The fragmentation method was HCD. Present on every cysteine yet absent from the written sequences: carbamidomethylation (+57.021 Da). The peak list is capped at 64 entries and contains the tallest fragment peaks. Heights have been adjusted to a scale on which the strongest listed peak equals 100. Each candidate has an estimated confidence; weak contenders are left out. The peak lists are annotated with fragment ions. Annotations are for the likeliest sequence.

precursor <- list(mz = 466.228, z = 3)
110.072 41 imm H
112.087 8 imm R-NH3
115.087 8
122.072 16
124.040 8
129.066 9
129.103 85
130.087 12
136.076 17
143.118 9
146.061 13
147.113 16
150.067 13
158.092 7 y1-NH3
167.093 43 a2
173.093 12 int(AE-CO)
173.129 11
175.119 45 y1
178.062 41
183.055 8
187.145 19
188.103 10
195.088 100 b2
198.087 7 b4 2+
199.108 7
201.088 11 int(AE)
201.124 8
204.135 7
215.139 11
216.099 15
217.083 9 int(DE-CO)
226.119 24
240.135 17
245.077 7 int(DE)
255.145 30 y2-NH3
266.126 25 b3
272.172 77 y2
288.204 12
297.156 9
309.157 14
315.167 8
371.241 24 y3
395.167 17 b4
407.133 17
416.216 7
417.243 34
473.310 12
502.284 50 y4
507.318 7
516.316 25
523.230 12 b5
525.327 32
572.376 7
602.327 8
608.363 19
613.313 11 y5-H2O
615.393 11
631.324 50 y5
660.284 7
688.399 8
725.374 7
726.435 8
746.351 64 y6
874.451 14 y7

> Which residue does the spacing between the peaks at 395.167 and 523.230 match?
Gap of 128.063 observed, consistent with residue mass 128.059 for glutamine (Q).

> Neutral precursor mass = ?
1395.662 Da, which is the difference m/z − 1.00728 multiplied by 3.

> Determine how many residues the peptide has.
Residues: 12.

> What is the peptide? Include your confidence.
GHAEQKDEMVPR
Probability correct: 0.99

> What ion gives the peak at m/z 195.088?
What appears at m/z 195.088 is b2, namely the first 2 residues (GH), charge 1+.

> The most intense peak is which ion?
The signal at m/z 195.088 is annotated b2: the first 2 residues (GH), charge 1+.